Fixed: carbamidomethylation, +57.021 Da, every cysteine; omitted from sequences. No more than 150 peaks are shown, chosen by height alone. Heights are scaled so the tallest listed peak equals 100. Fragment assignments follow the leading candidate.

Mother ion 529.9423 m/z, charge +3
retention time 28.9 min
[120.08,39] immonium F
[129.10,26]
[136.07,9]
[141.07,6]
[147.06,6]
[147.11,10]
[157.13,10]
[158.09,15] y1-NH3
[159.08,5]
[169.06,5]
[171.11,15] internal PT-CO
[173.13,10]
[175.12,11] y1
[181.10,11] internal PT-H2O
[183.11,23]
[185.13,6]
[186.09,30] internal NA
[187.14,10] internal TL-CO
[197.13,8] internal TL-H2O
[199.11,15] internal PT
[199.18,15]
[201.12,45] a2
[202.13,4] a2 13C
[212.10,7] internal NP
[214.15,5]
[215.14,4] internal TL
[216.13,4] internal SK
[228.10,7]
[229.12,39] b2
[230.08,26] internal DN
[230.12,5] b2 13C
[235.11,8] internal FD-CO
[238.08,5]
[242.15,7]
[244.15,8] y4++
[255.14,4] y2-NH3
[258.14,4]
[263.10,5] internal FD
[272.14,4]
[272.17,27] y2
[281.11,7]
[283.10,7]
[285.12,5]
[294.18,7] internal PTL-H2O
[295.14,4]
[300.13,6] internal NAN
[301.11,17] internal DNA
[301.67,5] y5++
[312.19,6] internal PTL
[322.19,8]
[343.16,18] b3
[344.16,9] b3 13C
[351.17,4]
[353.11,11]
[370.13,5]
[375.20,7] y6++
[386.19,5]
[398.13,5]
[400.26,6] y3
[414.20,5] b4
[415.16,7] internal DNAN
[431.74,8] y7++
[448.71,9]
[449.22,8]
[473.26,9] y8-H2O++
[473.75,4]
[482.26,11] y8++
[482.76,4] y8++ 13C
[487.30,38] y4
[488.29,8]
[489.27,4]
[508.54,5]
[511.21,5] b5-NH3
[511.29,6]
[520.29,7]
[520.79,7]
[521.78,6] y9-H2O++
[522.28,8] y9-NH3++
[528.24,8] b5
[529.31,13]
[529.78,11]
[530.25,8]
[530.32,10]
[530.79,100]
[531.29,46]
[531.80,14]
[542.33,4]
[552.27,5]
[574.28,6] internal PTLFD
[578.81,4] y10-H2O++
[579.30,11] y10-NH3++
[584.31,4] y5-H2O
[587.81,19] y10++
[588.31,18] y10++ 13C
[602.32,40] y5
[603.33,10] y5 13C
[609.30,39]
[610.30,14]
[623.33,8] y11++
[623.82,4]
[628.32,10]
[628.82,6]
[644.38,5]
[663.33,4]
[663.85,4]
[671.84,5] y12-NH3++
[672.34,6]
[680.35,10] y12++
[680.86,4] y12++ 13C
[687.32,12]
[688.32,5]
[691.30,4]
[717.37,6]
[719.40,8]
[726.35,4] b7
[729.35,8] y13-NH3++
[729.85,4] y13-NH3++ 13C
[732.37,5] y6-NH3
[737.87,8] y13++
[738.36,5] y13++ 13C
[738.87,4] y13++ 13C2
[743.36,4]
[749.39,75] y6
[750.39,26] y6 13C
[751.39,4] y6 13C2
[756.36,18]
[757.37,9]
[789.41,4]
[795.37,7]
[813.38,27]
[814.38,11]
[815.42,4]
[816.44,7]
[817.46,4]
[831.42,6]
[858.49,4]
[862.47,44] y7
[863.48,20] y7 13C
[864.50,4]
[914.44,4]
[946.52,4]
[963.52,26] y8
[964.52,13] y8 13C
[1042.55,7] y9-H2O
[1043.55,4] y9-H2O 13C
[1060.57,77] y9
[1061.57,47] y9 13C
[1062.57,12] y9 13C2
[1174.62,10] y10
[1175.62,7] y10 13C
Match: LDNANPTLFDSKPR
Estimated confidence: 99%
Modified residues: none | Elemental formula: C69H110N20O23 | Theoretical neutral mass: 1586.8053 Da | Precursor mass error: -0.1 ppm | Share of listed intensity explained: 60% | Cleavages seen: 13 of 13 | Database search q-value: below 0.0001 | From protein: MIP18 family protein F45G2.10 (F45G2.10, O62252) | Position in protein: 6-19 | Neutral mass: 1586.805 Da | Stretches of unproven order: none

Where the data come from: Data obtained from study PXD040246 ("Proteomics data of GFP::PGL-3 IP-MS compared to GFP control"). The sample under study is from Caenorhabditis elegans. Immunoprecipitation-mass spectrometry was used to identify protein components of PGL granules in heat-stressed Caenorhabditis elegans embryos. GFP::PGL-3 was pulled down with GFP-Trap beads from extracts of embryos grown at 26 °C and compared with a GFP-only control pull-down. Sample details: material: embryos; treatment: heat stress (26 °C); extract: GFP-Trap immunoprecipitation. Protease for the digest: trypsin. The peptide ions were fragmented by HCD; the mass spectrometer was Orbitrap Exploris 480.